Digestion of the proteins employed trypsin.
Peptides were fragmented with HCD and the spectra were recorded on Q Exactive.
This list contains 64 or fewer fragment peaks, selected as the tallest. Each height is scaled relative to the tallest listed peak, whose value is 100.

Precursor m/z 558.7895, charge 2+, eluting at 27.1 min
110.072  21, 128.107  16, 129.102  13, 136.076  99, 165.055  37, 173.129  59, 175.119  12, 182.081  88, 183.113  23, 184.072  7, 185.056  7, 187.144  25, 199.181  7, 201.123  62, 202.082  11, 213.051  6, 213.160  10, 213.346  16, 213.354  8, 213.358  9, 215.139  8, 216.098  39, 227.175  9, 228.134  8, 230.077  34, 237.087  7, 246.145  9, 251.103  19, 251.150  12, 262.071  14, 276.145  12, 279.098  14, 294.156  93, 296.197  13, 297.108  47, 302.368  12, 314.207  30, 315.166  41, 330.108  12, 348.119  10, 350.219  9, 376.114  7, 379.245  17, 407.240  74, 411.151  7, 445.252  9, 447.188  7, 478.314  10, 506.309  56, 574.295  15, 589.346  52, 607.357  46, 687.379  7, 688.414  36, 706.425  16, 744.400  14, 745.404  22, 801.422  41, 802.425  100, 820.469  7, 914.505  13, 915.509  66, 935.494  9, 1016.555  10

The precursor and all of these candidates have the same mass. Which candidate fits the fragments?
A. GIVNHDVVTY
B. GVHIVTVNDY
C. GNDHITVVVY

B. Matched b and y ions: 2 for A, 10 for B and 2 for C.

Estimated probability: 0.99
Peaks accounted for: 110.072 imm. H; 129.102 a_2; 136.076 imm. Y; 173.129 int VT-28; 182.081 y_1; 183.113 int VT-18; 201.123 int VT; 202.082 int ND-28; 213.160 int IV; 230.077 int ND; 251.150 int HI; 276.145 b_3-18; 279.098 y_2-18; 294.156 b_3; 296.197 int IVT-18; 297.108 y_2; 314.207 int IVT; 315.166 int TVN; 350.219 int VHI; 379.245 a_4; 407.240 b_4; 411.151 y_3; 478.314 a_5; 506.309 b_5; 589.346 b_6-18; 607.357 b_6; 688.414 b_7-18; 706.425 b_7; 820.469 b_8; 935.494 b_9